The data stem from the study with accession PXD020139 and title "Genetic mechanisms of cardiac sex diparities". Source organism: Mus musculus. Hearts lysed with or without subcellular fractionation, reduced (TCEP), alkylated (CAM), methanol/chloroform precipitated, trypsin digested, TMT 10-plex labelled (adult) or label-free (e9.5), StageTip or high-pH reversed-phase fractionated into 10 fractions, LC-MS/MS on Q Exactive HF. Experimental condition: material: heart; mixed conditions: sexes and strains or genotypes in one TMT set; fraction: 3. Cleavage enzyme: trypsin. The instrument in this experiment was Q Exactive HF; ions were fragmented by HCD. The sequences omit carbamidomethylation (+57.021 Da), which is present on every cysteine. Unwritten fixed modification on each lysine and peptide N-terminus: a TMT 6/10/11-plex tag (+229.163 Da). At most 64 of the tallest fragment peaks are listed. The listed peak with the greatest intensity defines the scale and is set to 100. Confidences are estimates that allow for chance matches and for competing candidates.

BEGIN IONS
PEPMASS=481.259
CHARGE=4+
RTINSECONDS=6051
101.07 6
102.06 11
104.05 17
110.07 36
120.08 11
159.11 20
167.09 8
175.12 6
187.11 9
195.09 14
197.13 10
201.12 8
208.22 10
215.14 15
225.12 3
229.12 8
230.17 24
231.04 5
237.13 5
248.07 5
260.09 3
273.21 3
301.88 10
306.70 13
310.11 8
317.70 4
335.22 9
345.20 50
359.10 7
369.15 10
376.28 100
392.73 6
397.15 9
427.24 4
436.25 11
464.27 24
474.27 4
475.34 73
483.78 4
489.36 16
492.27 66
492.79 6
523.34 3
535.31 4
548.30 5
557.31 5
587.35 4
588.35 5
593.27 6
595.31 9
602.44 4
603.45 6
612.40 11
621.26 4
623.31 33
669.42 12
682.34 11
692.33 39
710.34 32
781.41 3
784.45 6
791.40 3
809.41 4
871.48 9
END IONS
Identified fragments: {"376.28": "y1 +K", "475.34": "y2 +V", "612.40": "y3 +H", "306.70": "y3^2", "669.42": "y4 +G", "335.22": "y4^2", "784.45": "y5 +D", "392.73": "y5^2", "871.48": "y6 +S", "436.25": "y6^2", "492.79": "y7^2 +L", "557.31": "y8^2 +E", "345.20": "b1 +D", "492.27": "b2 +F", "623.31": "b3 +M", "710.34": "b4 +S", "809.41": "b5 +V", "427.24": "y6-H2O^2", "483.78": "y7-H2O^2", "548.30": "y8-H2O^2", "692.33": "b4-H2O", "791.40": "b5-H2O", "464.27": "a2", "595.31": "a3", "682.34": "a4", "781.41": "a5", "159.11": "internal-SV-CO", "167.09": "internal-GH-CO", "187.11": "internal-SV", "195.09": "internal-GH", "201.12": "internal-LS", "229.12": "internal-VE", "237.13": "internal-HV", "260.09": "internal-SDG", "310.11": "internal-DGH", "397.15": "internal-SDGH", "102.06": "immonium E", "104.05": "immonium M", "110.07": "immonium H", "120.08": "immonium F", "230.17": "whole tag"}
Call: DFMSVELSDGHVK (confidence 99%)
Elemental formula: C79[13C]8H138N18[15N]2O26S
Theoretical neutral mass: 1921.0021 Da
Matched intensity: 83%
Backbone bonds with an ion: 12 of 12
From protein: Laminin subunit alpha-2 (Lama2, Q60675)
Species: Mus musculus
Residues the ladder does not order: none